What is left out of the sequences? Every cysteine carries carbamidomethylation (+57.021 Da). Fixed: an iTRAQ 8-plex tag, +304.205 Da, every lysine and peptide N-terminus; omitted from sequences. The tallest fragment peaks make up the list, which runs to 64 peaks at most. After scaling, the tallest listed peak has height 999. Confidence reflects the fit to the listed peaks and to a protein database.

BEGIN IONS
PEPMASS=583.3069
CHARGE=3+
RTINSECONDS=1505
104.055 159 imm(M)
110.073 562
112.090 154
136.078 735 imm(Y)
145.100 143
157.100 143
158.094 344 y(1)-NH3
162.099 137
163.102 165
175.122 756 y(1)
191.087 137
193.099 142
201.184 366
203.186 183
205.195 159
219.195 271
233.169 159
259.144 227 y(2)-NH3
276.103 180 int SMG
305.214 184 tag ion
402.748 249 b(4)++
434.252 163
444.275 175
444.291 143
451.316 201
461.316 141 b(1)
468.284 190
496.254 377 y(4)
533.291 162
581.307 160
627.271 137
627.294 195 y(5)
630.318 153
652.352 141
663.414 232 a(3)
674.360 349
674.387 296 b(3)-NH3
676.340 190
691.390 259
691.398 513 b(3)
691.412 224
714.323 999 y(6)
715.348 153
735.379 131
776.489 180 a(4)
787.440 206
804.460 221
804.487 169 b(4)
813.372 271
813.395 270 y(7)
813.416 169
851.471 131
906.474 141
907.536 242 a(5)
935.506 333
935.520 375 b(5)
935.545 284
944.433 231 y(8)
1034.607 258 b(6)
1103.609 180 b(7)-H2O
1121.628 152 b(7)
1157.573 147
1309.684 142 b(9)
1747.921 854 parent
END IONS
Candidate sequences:
1. RTELMVSMGYTR	almost certain, 99%
Modified residues: only the fixed ones
Theoretical neutral mass: 1746.9064 Da
Precursor mass error: -4.3 ppm
Cleavages seen: 9 of 11
From protein: non-specific serine/threonine protein kinase (MARK2, A0ABI8AI75)
Protein's organism: Felis catus

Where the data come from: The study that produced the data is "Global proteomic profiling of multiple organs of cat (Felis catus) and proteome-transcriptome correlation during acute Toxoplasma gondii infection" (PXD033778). Sample species: Felis catus. Recorded for this sample: time: 7 days post-infection. For digestion, trypsin was used. Acquisition instrument: TripleTOF 5600.